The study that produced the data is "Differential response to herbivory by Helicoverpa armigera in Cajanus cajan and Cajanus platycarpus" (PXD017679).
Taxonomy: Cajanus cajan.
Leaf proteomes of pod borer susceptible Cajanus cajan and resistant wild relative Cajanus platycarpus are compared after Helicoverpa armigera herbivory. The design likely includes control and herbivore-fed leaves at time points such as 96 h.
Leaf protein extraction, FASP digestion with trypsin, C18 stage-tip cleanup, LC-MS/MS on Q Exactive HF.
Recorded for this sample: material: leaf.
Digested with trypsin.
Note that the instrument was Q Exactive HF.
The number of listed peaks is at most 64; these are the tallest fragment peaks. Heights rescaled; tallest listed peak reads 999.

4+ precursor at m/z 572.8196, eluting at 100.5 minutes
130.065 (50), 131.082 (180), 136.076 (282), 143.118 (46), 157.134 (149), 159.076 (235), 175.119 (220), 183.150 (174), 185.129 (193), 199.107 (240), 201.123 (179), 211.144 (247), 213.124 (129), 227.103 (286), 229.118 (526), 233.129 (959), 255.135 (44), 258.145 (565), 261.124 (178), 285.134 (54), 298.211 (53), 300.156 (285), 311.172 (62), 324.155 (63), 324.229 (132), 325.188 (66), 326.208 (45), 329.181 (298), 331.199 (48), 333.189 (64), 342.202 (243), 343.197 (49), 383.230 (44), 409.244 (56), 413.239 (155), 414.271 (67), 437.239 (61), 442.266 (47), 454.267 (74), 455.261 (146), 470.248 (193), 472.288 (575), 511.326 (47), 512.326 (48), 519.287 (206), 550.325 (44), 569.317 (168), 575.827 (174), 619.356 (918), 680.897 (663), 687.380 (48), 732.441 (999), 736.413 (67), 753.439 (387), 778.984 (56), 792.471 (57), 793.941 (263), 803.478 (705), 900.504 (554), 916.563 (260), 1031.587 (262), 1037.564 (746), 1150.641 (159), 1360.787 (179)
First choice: SAVALPYPEPLIHFALVHGTR (firm, 99%)
Modifications: none
Calculated monoisotopic mass: 2287.2477 Da
Mass error: +0.7 ppm
Bonds covered: 14 of 20
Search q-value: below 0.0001
Source protein: DEP domain-containing mTOR-interacting protein (KK1_008444, A0A151TQK9)
Organism: Cajanus cajan
Observed mass: 2287.249 Da
Fragment assignments: {"a2": 131.08, "Y immonium": 136.08, "b2": 159.08, "y1": 175.12, "b3": 258.15, "b4-H2O": 311.17, "int. PEP": 324.16, "int. PLI": 324.23, "b4": 329.18, "y3": 333.19, "a5": 414.27, "int. PEPL": 437.24, "b5": 442.27, "y12+++": 454.27, "y4": 470.25, "y9++": 519.29, "int. PEPLI": 550.33, "y5": 569.32, "y10++": 575.83, "y12++": 680.90, "int. PEPLIH": 687.38, "y7-NH3": 736.41, "y7": 753.44, "y14++": 793.94, "y8": 900.50, "y9": 1037.56, "y10": 1150.64, "y12": 1360.79}
Likely co-fragmented peptide: IDLALFPSLR (2+, m/z 572.84): b2 229.12, b3 342.20, b4 413.24, y4 472.29, y5 619.36, y6 732.44, y7 803.48, y8 916.56, y9 1031.59